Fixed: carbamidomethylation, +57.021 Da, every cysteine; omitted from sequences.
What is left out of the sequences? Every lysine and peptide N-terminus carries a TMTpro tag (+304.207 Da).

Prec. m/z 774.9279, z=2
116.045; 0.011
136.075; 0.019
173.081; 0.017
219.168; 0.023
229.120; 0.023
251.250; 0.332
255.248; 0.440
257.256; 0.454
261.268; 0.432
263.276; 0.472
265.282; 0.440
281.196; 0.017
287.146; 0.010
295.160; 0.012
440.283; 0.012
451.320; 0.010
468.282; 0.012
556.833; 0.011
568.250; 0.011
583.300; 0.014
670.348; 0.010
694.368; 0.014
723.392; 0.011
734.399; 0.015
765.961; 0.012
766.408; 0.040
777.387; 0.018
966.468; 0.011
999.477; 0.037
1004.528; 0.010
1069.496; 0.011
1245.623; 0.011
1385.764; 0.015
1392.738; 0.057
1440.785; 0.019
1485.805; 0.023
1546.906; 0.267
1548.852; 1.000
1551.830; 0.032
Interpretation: YDSSNQVK [good, 90%]
Elemental formula: C55[13C]14H111N13[15N]4O22 | Cleavages seen: 5 of 7 | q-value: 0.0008 | Observed mass: 1547.841 Da
Annotation:
- 1548.852: parent
- 766.408: parent-17(2+)
- 999.477: b(6)
- 136.075: imm Y
- 583.300: b(2)
- 468.282: b(1)
- 440.283: a(1)
- 670.348: b(3)
- 451.320: y(1)

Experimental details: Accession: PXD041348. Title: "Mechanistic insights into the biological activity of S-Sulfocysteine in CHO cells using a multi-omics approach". The sample was taken from Cricetulus griseus. Sample conditions: run type: fraction series; strain: CHO-K1 GS; material: cells; extract: tryptic peptides, high pH reversed-phase fraction; fraction: fraction 2. Protein digestion was performed with trypsin. Note that the instrument was timsTOF Pro.